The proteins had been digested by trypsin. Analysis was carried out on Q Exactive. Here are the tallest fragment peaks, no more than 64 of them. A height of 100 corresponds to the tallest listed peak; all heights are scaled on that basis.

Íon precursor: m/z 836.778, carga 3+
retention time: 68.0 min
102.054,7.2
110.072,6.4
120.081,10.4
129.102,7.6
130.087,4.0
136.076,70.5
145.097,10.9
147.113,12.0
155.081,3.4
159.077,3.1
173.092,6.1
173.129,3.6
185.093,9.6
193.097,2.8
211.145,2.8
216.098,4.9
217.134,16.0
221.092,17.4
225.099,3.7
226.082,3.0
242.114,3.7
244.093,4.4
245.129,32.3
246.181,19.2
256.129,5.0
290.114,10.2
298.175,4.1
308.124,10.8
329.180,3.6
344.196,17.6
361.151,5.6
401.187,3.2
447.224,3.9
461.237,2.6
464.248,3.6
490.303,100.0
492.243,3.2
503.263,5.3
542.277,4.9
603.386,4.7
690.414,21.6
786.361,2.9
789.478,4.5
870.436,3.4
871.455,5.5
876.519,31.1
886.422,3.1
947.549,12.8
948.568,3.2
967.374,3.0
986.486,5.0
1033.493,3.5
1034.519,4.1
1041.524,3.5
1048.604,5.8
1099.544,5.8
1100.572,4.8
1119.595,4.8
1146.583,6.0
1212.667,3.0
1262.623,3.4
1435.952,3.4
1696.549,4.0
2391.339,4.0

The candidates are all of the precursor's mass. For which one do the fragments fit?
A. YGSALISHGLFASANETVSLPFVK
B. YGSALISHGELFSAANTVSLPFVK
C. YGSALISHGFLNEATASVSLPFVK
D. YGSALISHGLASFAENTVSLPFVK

Which one? C, YGSALISHGFLNEATASVSLPFVK. Number of matched b and y ions: 10 for A, 9 for B, 14 for C and 9 for D.

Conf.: near certain
Ion assignments:
| m/z | ion |
|---|---|
| 102.054 | immonium E |
| 110.072 | immonium H |
| 120.081 | immonium F |
| 129.102 | y1-H2O |
| 130.087 | y1-NH3 |
| 136.076 | immonium Y |
| 145.097 | internal AT-CO |
| 147.113 | y1 |
| 155.081 | internal AT-H2O |
| 159.077 | internal SA |
| 173.092 | internal AT |
| 193.097 | a2 |
| 211.145 | internal LP |
| 216.098 | internal GSA |
| 217.134 | internal PF-CO |
| 221.092 | b2 |
| 225.099 | internal SH |
| 226.082 | internal NE-H2O |
| 244.093 | internal NE |
| 245.129 | internal PF |
| 246.181 | y2 |
| 290.114 | b3-H2O |
| 298.175 | internal SLP |
| 308.124 | b3 |
| 329.180 | internal GSAL |
| 344.196 | internal PFV |
| 361.151 | b4-H2O |
| 464.248 | a5 |
| 490.303 | y4 |
| 492.243 | b5 |
| 603.386 | y5 |
| 690.414 | y6 |
| 789.478 | y7 |
| 876.519 | y8 |
| 947.549 | y9 |
| 1033.493 | b10 |
| 1048.604 | y10 |
| 1146.583 | b11 |